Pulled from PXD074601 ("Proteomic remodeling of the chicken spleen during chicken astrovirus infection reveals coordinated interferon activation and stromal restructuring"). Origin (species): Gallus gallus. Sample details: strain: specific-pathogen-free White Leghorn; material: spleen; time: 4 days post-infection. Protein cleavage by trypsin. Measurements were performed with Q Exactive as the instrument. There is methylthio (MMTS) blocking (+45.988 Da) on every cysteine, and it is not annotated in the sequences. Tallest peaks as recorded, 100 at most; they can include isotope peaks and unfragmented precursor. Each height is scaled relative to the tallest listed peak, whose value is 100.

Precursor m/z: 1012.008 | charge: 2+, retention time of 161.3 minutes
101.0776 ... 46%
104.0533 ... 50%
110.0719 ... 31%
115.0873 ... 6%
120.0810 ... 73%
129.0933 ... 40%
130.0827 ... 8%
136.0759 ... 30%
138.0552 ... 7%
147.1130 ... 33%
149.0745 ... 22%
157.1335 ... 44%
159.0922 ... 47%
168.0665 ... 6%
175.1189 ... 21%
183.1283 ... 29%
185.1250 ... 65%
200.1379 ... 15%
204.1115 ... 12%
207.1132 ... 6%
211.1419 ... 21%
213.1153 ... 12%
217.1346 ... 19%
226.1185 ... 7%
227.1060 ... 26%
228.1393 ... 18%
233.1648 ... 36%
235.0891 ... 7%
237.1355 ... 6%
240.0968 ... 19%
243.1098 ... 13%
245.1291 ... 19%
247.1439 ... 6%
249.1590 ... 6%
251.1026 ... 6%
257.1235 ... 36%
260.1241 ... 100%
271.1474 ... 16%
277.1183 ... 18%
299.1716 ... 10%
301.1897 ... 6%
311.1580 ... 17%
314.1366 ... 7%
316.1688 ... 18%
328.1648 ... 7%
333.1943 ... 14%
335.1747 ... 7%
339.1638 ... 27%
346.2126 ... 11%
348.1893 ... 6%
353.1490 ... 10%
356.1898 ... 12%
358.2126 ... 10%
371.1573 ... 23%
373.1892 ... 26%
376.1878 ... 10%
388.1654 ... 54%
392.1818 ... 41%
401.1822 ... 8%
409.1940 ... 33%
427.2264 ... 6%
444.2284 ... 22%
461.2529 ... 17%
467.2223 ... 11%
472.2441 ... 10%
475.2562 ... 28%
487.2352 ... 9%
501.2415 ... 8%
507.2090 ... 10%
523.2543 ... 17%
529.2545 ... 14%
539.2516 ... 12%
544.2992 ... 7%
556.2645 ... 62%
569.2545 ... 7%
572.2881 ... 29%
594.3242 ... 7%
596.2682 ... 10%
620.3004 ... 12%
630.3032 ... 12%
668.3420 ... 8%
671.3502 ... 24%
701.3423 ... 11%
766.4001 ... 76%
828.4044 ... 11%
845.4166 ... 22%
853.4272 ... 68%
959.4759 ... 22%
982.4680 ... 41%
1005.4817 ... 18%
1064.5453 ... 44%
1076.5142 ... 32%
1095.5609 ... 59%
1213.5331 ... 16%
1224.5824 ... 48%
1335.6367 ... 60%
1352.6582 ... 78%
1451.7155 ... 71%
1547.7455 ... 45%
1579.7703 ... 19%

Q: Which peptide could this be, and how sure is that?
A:
#1 AIMQQVQELESPIFCLK (99%)

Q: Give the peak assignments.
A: 104.05 = immonium M, 120.08 = immonium F, 147.11 = y1, 157.13 = a2, 185.13 = b2, 211.14 = internal-PI, 257.12 = internal-QQ, 314.14 = internal-ESP, 316.17 = b3, 356.19 = internal-QQV, 358.21 = internal-PIF, 373.19 = internal-IMQ, 388.17 = internal-MQQ, 409.19 = y3, 444.23 = b4, 487.24 = internal-MQQV, 507.21 = internal-PIFC, 556.26 = y4, 572.29 = b5, 671.35 = b6, 766.40 = y6, 845.42 = y14-H2O(2+), 853.43 = y7, 982.47 = y8, 1095.56 = y9, 1224.58 = y10, 1335.64 = y11-NH3, 1352.66 = y11, 1451.72 = y12, 1579.77 = y13
Further peaks fit a co-eluting peptide: FLSQPFQVAEVFTGHMGK, charge 2, m/z 1012.01; its peaks: 335.17 = y3, 348.19 = b3, 529.25 = y5, 630.30 = y6, 1005.48 = y9, 1076.51 = y10